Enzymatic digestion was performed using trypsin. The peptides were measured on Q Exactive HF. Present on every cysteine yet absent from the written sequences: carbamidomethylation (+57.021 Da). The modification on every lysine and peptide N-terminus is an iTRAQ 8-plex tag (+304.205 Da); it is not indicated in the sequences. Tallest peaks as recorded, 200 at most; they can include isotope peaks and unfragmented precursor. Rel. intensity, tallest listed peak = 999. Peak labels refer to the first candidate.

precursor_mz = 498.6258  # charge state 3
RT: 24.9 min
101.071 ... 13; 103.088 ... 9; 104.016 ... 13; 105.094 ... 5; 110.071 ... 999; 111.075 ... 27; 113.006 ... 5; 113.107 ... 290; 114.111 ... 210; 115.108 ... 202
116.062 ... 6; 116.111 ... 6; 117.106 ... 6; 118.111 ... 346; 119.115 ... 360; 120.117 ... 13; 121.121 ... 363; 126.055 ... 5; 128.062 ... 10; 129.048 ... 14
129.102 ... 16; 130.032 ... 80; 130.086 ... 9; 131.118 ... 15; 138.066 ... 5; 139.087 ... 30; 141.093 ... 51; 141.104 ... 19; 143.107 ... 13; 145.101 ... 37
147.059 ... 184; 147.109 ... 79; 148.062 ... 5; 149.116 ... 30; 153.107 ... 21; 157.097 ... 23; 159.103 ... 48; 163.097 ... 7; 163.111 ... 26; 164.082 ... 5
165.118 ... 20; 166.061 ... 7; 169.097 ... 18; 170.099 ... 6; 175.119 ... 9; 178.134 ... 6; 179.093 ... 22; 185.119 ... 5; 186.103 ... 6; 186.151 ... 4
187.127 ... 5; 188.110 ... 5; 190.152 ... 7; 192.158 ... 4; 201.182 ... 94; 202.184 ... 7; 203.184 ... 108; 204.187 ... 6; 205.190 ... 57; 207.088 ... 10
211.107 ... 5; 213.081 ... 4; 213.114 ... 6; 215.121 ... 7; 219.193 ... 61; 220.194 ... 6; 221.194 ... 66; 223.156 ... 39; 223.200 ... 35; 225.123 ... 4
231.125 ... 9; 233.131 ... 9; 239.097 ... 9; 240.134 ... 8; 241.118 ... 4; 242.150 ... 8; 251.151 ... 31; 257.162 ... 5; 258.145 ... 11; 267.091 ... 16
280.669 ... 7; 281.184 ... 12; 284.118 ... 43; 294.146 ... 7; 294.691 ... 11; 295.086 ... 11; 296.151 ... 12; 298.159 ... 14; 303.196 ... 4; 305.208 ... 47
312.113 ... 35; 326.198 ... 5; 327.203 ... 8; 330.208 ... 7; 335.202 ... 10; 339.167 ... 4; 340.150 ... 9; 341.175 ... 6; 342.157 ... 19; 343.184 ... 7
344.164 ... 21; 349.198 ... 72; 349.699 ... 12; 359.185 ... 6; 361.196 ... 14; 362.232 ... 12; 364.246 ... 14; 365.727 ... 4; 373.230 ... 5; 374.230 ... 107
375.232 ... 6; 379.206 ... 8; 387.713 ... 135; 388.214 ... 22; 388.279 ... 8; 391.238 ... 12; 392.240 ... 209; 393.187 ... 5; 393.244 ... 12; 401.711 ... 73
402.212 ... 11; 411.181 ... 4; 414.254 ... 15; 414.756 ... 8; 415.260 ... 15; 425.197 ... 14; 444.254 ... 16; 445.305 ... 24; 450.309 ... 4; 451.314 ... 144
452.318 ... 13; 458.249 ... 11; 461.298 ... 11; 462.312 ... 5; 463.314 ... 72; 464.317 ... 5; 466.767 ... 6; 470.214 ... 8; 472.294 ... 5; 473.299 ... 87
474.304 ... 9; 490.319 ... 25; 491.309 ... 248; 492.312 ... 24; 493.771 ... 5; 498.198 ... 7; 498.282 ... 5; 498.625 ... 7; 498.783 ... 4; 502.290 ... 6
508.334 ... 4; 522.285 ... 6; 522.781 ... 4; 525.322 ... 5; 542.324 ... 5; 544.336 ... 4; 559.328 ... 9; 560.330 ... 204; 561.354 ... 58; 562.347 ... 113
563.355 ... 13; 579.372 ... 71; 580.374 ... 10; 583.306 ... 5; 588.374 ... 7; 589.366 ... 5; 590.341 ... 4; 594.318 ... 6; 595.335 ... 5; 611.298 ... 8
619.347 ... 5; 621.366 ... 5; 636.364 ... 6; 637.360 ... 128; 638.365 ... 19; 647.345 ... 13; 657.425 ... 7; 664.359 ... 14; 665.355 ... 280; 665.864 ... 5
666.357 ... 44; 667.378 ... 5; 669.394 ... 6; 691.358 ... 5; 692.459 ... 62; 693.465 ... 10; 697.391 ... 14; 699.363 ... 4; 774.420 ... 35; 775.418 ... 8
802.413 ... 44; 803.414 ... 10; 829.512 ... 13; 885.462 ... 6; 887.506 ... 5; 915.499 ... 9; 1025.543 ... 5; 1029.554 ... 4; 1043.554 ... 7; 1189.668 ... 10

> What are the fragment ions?
  451.314 y1 +K
  579.372 y2 +Q
  692.459 y3 +I
  829.512 y4 +H
  415.260 y4(2+)
  665.355 b3 +TCV
  802.413 b4 +H
  401.711 b4(2+)
  915.499 b5 +I
  458.249 b5(2+)
  1043.554 b6 +Q
  522.285 b6(2+)
  562.347 y2-NH3
  647.345 b3-H2O
  1025.543 b6-H2O
  637.360 a3
  774.420 a4
  887.506 a5
  498.625 precursor(3+)
  379.206 internal HIQ
  101.071 imm Q
  110.071 imm H
  305.208 tag ion
  113.107 reporter ion
  114.111 reporter ion
  115.108 reporter ion
  116.111 reporter ion
  117.106 reporter ion
  118.111 reporter ion
  119.115 reporter ion
  120.117 reporter ion
  121.121 reporter ion
  111.075 imm H M+1
  402.212 b4(2+) M+1
  452.318 y1 M+1
  563.355 y2-NH3 M+1
  580.374 y2 M+1
  638.365 a3 M+1
  666.357 b3 M+1
  693.465 y3 M+1
  775.418 a4 M+1
  803.414 b4 M+1

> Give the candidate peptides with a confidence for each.
TCVHIQK
Probability: 98%